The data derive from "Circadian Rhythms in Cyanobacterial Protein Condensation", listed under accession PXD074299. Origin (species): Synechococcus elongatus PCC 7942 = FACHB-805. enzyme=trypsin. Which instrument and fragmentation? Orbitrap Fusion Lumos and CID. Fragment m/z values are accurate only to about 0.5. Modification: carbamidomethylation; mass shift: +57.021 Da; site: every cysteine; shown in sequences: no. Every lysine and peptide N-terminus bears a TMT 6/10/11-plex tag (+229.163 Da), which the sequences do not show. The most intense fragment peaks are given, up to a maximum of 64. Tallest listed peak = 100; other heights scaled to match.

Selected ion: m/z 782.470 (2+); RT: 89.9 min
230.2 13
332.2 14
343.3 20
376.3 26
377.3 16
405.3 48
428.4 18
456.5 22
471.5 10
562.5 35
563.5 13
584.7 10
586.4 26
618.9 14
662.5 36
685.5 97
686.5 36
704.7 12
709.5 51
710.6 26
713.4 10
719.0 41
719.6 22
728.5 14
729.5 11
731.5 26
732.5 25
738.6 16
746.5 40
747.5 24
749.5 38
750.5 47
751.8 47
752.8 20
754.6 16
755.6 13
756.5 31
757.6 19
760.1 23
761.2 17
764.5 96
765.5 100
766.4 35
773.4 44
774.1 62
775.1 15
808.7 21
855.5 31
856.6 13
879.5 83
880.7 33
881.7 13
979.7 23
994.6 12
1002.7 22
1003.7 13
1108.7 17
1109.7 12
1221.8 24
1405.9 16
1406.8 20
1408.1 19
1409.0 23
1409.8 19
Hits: {"LLNDAVFWK": "almost certain, 99%"}
Mods: only the fixed ones | Theoretical neutral mass: 1562.9226 Da | Explained intensity: 41% | Bond coverage: 8 of 8 | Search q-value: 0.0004 | Observed mass: 1562.925 Da
Fragment matches:
b1 343.3
y1 376.3
a2 428.4
b2 456.5
y2 562.5
y2 isotope 563.5
b4 685.5
b4 isotope 686.5
y3 709.5
y3 isotope 710.6
a5 728.5
b5 756.5
b5 isotope 757.6
p-H2O²⁺ 773.4
y4 808.7
b6 855.5
b6 isotope 856.6
y5 879.5
y5 isotope 880.7
y6 994.6
b7 1002.7
b7 isotope 1003.7
y7 1108.7
y7 isotope 1109.7
y8 1221.8